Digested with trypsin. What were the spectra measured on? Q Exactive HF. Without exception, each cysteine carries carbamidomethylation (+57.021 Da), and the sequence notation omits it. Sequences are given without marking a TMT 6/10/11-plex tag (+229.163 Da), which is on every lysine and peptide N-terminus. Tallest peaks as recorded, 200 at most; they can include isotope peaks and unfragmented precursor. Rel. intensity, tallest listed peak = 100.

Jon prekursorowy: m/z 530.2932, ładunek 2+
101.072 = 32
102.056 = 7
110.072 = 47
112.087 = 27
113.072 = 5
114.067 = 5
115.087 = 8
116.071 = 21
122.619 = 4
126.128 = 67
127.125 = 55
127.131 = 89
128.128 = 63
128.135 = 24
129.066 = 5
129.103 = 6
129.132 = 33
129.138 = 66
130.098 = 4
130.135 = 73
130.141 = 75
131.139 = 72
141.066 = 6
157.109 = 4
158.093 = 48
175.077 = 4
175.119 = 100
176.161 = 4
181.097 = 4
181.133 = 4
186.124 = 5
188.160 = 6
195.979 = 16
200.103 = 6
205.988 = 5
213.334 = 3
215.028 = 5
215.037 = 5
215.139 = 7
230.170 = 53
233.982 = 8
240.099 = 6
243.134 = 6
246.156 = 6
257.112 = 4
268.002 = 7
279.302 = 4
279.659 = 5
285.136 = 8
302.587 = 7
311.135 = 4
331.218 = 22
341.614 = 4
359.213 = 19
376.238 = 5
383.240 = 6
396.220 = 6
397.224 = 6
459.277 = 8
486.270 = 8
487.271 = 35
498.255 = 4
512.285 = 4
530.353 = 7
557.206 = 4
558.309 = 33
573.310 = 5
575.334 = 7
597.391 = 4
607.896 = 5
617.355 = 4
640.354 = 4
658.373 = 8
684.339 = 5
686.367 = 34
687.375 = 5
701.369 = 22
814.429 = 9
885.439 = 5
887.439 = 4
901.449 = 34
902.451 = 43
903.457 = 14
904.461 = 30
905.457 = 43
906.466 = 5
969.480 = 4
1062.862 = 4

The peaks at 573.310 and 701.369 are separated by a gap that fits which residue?
The two peaks differ by 128.059; this matches glutamine (Q), residue mass 128.059.

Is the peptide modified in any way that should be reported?
No modifications to list.

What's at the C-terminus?
Arginine, i.e. R.

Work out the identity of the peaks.
175.119,y1
246.156,y2
573.310,y5
701.369,y6
359.213,b1
487.271,b2
558.309,b3
686.367,b4
814.429,b5
157.109,y1-H2O
158.093,y1-NH3
684.339,y6-NH3
331.218,a1
459.277,a2
658.373,a4
101.072,immonium Q
102.056,immonium E
112.087,immonium R-NH3
230.170,tag ion
126.128,tag reporter
127.125,tag reporter
127.131,tag reporter
128.128,tag reporter
128.135,tag reporter
129.132,tag reporter
129.138,tag reporter
130.135,tag reporter
130.141,tag reporter
131.139,tag reporter
687.375,b4 M+1

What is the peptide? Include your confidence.
EQAQQAR
Probability correct: 98%

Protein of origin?
Perilipin-3 (Plin3, Q9DBG5), residues 361 to 367; the same sequence is also encoded elsewhere (other genes: 1).

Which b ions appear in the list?
b1, b2, b3, b4 and b5.

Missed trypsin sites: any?
Count: 0.

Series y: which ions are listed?
y1, y2, y5 and y6.